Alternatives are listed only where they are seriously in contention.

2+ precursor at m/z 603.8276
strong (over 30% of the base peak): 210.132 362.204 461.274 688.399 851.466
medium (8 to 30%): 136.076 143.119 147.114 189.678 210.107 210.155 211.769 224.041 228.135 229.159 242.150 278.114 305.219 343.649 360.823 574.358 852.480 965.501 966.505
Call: AGLNYNIVGGTK
How sure: very high, 99%
Alternatives: n/a
PTMs: none
Theoretical neutral mass: 1205.6404 Da
Bonds covered: 7 of 11
Protein: ATP-dependent DNA helicase PcrA (pcrA, O34580)
Position in protein: 374-385
Species: Bacillus subtilis
Neutral mass: 1205.641 Da
Fragment assignments:
imm Y: 136.076
y1: 147.114
internal-LN: 228.135
b3: 242.150
internal-NY: 278.114
y4: 362.204
y5: 461.274
y6: 574.358
y7: 688.399
y8: 851.466
y9: 965.501
y9 iso1: 966.505

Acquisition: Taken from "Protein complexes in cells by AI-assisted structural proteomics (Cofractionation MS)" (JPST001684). Origin (species): Bacillus subtilis subsp. subtilis str. 168. Sample details: strain: 168. The peptides result from digestion with trypsin. MS instrument: Q Exactive.